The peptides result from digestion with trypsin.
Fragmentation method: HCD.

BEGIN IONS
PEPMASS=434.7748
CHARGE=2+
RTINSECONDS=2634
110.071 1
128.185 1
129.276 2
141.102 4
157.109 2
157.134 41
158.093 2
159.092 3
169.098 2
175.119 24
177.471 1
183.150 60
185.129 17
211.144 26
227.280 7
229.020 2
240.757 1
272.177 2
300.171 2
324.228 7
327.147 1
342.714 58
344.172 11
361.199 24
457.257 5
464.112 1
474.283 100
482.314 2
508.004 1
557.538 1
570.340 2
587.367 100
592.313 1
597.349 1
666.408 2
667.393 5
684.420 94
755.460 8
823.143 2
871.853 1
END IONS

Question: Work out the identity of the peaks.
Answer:
  175.119 y1
  361.199 y2
  474.283 y3
  587.367 y4
  684.420 y5
  342.714 y5++
  755.460 y6
  185.129 b2
  157.109 y1-H2O
  158.093 y1-NH3
  344.172 y2-NH3
  457.257 y3-NH3
  570.340 y4-NH3
  667.393 y5-NH3
  157.134 a2
  141.102 internal AP-CO
  169.098 internal AP
  183.150 internal PL-CO
  211.144 internal PL
  272.177 internal LW-CO
  300.171 internal LW
  324.228 internal PLL
  159.092 W immonium

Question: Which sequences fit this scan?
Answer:
- LAPLLWR | very high

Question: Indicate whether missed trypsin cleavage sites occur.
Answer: No.